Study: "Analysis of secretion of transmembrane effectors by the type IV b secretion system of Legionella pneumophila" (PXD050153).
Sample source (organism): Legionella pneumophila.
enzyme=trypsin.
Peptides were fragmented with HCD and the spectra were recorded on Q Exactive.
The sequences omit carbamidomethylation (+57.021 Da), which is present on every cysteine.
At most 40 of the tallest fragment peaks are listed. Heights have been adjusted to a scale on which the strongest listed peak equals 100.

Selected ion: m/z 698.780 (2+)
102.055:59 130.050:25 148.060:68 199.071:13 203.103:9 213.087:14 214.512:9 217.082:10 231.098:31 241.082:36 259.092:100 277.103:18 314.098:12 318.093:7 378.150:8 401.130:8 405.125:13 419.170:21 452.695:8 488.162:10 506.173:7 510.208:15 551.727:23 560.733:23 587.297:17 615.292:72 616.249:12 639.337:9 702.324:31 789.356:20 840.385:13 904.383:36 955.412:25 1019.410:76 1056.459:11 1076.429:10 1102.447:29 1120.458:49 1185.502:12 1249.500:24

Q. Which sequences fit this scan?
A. M(+15.99)DRPVSSDDTEE (0.98)

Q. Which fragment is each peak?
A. 102.055: immonium E, 130.050: y1-18, 148.060: y1, 199.071: b2-64, 203.103: int TE-28, 213.087: int TE-18, 217.082: int DT, 231.098: int TE, 259.092: y2-18, 277.103: y2, 318.093: int SDD, 378.150: y3, 405.125: int SSDD, 419.170: b3, 452.695: b8^2, 510.208: b9^2, 551.727: b10-18^2, 560.733: b10^2, 587.297: a5, 615.292: b5, 616.249: b11-18^2, 702.324: b6, 789.356: b7, 840.385: b8-64, 904.383: b8, 955.412: b9-64, 1019.410: b9, 1056.459: b10-64, 1102.447: b10-18, 1120.458: b10, 1185.502: b11-64, 1249.500: b11

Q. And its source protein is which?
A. Large ribosomal subunit protein bL17 (rplQ, Q5ZYL7), residues 116 to 127.